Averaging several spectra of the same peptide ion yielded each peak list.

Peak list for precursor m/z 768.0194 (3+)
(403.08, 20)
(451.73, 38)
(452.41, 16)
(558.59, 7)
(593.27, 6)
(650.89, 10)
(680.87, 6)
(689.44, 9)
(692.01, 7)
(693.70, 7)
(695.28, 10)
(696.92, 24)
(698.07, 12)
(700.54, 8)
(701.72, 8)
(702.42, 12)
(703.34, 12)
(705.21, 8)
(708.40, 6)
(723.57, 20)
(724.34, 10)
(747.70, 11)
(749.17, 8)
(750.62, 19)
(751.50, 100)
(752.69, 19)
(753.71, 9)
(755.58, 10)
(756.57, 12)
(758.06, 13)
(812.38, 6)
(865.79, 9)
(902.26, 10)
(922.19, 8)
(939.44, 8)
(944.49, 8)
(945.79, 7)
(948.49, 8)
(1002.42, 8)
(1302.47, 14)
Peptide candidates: {"[+28.0313]-LSSSPQC[+57.0215]TLSGSS[+79.9663]PPVGS[+79.9663]LPK[+28.0313]": "weak, 40%", "[+28.0313]-LSSSPQC[+57.0215]TLS[+79.9663]GSSPPVGS[+79.9663]LPK[+28.0313]": "very weak, 20%", "[+28.0313]-LSSSPQC[+57.0215]TLSGS[+79.9663]SPPVGS[+79.9663]LPK[+28.0313]": "very weak, 20%", "something unlisted": "very weak, 20%"}
Positional isomers that this scan does not fully resolve.
Identified fragments, assuming the first: 451.73 = y8^2, 558.59 = y11-98^2, 650.89 = y12^2, 692.01 = b13-18^2, 700.54 = b14-98^2, 708.40 = y6, 758.06 = y14^2, 902.26 = y16^2 or y8, 1002.42 = b9, 1302.47 = b13-98

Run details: The sample was sourced from Arabidopsis thaliana. The spectra were recorded with CID fragmentation. Fragment masses are of low resolution, good to about 0.5 m/z.